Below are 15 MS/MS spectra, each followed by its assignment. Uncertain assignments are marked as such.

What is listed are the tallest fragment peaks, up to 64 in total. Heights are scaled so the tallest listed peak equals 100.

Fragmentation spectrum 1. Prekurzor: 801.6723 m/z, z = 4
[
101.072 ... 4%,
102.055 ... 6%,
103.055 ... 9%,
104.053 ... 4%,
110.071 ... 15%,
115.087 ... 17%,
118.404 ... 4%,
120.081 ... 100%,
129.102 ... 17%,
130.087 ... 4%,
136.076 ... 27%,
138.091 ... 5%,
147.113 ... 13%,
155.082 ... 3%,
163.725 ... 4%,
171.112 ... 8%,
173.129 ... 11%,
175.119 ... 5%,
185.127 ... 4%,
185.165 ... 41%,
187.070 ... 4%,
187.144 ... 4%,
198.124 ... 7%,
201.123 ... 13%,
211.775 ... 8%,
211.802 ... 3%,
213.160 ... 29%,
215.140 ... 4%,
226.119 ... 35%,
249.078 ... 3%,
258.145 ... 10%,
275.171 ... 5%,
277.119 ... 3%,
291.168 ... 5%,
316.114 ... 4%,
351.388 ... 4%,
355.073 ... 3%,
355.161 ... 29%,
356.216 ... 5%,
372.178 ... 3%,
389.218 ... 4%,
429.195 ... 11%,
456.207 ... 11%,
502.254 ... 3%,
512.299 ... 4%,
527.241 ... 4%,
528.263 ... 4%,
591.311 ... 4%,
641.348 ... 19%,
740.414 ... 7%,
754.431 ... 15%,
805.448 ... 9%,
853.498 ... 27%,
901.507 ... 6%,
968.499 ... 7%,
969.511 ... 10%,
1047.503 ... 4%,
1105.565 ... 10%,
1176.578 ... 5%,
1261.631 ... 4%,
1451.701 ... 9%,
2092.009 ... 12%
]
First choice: LVLGEELVIFPQETAIGSMAHYITTTNQK
Confidence: near certain
Annotation: 101.072 immonium Q | 102.055 immonium E | 104.053 immonium M | 110.071 immonium H | 120.081 immonium F | 129.102 y(1)-18 | 130.087 y(1)-17 | 136.076 immonium Y | 138.091 y(2)^2 | 147.113 y(1) | 171.112 internal LG | 185.127 internal AI | 185.165 a(2) | 187.070 internal GE | 187.144 internal IT-28 | 198.124 internal PQ-28 | 213.160 b(2) | 215.140 internal IT | 226.119 internal PQ | 258.145 y(2)-17 | 275.171 y(2) | 316.114 internal GEE | 355.161 internal PQE | 372.178 internal EEL | 389.218 y(3) | 456.207 internal PQET | 512.299 b(5) | 591.311 y(5) | 641.348 b(6) | 754.431 b(7) | 805.448 y(7) | 853.498 b(8) | 968.499 y(8) | 1105.565 y(9) | 1176.578 y(10) | 1451.701 y(13)

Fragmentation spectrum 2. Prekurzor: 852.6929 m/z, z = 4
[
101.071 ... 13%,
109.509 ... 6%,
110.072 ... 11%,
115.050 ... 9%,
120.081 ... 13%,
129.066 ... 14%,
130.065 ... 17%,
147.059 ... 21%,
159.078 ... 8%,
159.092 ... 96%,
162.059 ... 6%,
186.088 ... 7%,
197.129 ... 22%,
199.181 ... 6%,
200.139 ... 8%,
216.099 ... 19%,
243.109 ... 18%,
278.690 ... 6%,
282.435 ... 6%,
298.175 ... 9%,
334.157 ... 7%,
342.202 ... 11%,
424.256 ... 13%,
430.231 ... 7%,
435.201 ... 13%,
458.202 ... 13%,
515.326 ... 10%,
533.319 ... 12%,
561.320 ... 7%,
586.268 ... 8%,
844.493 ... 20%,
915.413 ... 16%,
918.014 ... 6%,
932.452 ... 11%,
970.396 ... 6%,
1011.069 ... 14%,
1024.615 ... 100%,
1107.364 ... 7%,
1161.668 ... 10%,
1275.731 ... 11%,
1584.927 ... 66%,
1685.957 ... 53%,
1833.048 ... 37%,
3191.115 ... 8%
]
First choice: GASC[+71.0371]TITNIGSAGGQWFTPVINHPEVAILGIGR
Confidence: very likely
Annotation: 101.071 a(2) | 110.072 immonium H | 115.050 internal GG | 120.081 immonium F | 129.066 b(2) | 159.078 internal AS | 159.092 immonium W | 186.088 internal GQ | 197.129 internal PV | 216.099 b(3) | 243.109 internal GGQ | 298.175 internal TPV | 334.157 internal WF | 424.256 internal PVIN | 430.231 internal TITN | 435.201 internal WFT | 515.326 y(5) | 586.268 b(6)-18 | 915.413 b(9)-17 | 932.452 b(9) | 1024.615 y(10) | 1161.668 y(11) | 1275.731 y(12) | 1584.927 y(15) | 1685.957 y(16) | 1833.048 y(17)

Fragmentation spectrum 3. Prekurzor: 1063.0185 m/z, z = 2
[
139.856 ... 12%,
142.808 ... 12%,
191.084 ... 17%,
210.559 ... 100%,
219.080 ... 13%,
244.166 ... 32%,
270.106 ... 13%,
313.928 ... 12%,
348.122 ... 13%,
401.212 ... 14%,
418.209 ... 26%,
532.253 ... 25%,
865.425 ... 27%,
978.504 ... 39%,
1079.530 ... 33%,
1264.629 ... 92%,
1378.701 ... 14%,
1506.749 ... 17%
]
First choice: SMESAIEIGQTLGYINC[+71.0371]PK
Confidence: very likely
Annotation: 191.084 a(2) | 219.080 b(2) | 244.166 y(2) | 348.122 b(3) | 418.209 y(3) | 532.253 y(4) | 865.425 y(7) | 978.504 y(8) | 1264.629 y(11) | 1506.749 y(13)

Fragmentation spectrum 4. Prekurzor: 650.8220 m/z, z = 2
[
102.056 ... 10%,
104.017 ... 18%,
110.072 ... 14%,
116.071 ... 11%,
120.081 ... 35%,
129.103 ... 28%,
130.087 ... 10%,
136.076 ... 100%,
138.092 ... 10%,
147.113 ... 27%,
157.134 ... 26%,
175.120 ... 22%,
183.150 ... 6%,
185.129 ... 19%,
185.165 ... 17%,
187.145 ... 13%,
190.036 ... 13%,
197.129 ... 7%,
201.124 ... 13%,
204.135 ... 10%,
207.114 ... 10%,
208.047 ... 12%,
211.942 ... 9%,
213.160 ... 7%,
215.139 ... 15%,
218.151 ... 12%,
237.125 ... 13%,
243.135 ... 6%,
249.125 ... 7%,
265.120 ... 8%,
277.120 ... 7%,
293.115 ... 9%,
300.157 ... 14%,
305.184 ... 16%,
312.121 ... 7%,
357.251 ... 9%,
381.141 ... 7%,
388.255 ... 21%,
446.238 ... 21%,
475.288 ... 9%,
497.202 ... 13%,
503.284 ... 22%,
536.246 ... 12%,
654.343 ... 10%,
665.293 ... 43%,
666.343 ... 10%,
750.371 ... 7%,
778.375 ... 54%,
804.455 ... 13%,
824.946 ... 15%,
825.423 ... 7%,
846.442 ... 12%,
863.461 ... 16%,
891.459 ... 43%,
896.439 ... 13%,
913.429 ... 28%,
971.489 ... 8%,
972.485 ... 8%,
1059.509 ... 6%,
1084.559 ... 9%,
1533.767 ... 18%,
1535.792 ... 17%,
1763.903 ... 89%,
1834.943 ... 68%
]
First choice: unknown

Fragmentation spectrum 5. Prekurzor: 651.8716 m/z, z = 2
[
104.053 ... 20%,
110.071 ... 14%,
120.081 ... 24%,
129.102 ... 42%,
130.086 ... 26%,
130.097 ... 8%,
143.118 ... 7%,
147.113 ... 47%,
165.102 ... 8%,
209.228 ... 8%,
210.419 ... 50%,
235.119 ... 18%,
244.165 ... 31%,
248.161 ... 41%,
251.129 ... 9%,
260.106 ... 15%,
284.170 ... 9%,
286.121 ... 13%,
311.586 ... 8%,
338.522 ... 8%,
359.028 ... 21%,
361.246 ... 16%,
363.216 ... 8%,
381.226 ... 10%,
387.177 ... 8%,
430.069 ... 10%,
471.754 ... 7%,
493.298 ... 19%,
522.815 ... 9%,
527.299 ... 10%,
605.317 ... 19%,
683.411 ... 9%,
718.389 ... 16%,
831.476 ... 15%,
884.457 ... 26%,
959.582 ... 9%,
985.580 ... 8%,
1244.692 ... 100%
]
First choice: unidentified

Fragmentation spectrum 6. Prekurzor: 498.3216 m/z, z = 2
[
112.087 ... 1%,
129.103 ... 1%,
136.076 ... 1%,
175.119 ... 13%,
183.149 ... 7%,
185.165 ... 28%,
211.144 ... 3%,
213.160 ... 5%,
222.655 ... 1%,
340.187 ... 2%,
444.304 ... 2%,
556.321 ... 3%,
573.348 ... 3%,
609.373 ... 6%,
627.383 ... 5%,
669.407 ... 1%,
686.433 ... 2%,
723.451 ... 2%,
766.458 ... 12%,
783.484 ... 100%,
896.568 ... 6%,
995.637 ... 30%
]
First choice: KLQKTLHK
Confidence: toss-up
Annotation: 129.103 y(1)-18 | 609.373 y(5)-17 | 995.637 p

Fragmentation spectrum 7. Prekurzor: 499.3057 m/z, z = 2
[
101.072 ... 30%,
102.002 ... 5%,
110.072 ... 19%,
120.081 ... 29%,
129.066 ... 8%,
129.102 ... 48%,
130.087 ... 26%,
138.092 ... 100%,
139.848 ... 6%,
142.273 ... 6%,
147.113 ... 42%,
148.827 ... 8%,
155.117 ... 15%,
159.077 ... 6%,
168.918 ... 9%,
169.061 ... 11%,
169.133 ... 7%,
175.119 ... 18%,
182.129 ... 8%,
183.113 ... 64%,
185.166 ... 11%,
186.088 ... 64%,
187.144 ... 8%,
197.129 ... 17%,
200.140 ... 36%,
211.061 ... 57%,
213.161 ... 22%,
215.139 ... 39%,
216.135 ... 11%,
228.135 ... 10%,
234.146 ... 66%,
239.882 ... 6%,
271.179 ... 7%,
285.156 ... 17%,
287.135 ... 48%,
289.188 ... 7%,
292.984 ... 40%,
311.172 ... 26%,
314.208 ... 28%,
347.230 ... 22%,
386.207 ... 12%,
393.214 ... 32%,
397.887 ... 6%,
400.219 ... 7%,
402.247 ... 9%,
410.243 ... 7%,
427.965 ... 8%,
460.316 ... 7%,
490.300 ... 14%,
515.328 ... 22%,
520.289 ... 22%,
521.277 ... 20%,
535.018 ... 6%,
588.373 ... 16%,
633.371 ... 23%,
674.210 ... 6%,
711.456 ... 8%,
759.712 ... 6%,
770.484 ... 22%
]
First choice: no confident match

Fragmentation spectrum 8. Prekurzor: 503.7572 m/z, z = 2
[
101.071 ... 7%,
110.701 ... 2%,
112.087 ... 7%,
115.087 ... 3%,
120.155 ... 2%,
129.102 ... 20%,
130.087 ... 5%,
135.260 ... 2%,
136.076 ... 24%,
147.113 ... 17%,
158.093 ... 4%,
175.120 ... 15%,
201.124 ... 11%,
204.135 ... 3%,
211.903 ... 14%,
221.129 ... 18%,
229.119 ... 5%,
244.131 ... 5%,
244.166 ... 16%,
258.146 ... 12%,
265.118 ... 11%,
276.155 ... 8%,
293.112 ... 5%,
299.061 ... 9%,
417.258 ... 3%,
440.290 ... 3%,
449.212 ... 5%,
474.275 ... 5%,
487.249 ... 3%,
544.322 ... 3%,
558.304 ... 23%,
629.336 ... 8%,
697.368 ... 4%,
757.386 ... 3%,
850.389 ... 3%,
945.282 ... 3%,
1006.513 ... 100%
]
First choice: unknown

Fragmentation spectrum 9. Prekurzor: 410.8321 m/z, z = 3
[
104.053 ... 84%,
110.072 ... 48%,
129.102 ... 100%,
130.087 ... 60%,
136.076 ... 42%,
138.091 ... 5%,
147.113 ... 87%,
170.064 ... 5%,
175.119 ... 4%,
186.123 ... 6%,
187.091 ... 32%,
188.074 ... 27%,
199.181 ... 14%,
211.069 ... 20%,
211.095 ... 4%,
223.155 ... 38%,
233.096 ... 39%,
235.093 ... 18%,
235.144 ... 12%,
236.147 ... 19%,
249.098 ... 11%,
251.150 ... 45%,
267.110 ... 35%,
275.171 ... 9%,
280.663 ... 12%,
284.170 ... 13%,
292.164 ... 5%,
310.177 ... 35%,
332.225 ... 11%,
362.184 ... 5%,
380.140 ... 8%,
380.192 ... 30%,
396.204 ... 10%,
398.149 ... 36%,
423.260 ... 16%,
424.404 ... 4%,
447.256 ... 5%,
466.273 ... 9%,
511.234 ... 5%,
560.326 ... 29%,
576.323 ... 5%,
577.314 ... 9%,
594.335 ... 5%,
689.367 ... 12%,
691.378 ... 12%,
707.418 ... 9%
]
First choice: unidentified

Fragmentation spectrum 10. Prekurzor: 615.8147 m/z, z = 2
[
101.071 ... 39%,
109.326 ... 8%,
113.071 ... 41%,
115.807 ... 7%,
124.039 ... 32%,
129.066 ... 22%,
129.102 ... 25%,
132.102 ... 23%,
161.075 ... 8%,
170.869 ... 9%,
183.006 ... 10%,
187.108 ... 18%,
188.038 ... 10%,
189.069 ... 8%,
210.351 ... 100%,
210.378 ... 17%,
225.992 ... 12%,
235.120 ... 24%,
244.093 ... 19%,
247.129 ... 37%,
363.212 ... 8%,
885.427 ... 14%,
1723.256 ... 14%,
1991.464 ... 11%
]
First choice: KIDADVQDVDL
Confidence: very likely
Annotation: 101.071 immonium Q | 132.102 y(1) | 247.129 y(2) | 885.427 b(8)

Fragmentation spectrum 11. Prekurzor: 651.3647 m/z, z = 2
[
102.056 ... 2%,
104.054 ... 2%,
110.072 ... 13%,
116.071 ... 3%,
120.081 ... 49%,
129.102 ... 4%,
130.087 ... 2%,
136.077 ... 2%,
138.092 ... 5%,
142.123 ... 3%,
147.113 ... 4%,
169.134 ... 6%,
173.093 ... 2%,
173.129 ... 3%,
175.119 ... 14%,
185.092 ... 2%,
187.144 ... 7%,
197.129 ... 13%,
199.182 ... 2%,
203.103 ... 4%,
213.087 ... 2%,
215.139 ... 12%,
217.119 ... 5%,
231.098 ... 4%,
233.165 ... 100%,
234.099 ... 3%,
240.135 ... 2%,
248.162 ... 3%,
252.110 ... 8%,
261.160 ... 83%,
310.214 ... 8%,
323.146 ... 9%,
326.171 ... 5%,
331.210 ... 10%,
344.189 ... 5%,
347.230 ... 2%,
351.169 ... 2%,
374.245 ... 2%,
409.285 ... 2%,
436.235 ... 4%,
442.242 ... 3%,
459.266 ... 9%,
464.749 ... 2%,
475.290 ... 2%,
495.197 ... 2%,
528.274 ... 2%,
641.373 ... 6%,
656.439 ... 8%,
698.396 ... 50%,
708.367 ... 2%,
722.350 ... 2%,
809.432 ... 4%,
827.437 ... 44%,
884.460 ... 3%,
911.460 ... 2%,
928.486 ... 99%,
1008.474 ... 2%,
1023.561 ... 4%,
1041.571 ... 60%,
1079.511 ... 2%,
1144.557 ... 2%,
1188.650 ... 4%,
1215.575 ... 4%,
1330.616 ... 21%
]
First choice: unidentified

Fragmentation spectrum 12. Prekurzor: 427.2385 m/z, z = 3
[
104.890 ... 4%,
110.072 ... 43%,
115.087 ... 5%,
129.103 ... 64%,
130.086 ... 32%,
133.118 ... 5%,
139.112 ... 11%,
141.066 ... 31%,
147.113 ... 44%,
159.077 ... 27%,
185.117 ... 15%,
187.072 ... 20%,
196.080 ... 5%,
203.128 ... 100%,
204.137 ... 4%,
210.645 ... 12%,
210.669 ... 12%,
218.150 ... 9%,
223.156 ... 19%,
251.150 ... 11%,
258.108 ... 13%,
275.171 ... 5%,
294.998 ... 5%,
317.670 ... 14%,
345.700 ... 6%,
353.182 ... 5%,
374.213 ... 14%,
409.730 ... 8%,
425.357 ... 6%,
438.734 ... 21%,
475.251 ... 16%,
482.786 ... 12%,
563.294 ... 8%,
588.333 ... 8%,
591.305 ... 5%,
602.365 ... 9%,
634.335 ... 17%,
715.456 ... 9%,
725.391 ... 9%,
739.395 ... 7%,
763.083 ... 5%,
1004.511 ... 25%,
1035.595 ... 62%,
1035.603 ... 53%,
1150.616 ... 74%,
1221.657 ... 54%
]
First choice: no confident match

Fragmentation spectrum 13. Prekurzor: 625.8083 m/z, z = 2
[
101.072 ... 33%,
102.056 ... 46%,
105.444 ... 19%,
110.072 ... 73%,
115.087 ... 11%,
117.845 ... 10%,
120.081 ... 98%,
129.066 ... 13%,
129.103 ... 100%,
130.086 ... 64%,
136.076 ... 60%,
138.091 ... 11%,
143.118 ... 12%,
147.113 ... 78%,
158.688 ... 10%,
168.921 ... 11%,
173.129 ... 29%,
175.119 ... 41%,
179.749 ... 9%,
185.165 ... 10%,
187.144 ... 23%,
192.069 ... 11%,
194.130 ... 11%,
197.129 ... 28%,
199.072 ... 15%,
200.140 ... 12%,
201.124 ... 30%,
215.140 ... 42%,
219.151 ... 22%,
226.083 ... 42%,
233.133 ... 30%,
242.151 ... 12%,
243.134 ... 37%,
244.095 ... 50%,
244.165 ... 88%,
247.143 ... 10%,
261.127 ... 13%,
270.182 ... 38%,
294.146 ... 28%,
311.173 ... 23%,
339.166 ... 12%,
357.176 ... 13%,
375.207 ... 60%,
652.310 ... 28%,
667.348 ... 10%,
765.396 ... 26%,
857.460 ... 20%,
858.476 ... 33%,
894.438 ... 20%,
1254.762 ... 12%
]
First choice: ENIEIYNPMK
Confidence: very likely
Annotation: 102.056 a(1) | 129.103 y(1)-18 | 130.086 y(1)-17 | 136.076 immonium Y | 147.113 y(1) | 226.083 b(2)-18 | 244.095 b(2) | 261.127 y(2)-17 | 339.166 b(3)-18 | 357.176 b(3) | 375.207 y(3) | 652.310 y(5) | 765.396 y(6) | 894.438 y(7)

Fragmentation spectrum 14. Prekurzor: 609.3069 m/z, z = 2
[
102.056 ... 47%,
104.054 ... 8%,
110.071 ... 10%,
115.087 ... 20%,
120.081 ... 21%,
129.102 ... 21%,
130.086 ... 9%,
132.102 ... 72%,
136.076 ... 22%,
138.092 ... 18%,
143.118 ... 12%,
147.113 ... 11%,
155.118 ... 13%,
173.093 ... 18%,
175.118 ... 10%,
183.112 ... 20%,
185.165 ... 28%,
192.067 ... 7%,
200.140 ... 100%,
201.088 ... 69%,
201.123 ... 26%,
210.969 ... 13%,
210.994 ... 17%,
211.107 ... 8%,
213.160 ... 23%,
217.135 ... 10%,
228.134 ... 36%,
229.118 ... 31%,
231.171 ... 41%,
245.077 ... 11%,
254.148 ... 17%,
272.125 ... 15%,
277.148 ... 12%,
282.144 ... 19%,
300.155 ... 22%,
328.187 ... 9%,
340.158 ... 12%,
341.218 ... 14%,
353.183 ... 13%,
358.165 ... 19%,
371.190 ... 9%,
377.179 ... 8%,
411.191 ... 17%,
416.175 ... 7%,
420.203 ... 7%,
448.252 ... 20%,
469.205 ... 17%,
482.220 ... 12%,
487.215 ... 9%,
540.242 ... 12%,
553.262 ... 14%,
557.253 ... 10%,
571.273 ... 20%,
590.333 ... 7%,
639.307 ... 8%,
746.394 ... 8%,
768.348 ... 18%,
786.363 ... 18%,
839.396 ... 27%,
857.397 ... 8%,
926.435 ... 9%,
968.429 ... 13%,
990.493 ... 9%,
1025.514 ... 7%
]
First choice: unidentified

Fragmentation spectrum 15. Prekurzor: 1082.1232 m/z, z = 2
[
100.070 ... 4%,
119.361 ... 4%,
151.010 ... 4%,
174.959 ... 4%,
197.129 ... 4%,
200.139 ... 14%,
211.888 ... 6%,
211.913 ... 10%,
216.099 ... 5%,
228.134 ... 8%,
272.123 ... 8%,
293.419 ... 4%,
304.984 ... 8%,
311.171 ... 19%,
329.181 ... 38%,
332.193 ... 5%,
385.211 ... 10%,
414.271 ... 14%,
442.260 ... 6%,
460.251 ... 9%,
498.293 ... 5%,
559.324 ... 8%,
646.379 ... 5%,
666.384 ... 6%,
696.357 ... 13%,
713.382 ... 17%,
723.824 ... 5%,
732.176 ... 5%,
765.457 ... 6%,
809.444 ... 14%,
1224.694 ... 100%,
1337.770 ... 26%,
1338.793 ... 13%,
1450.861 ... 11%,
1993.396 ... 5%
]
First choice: no confident match

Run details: The sample was obtained from Bacillus subtilis subsp. subtilis str. 168. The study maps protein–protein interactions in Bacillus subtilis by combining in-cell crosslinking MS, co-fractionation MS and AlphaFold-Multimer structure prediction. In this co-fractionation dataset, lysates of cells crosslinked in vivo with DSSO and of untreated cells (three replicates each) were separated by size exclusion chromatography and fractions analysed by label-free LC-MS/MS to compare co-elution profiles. Proteins were digested with trypsin. MS instrument: Q Exactive.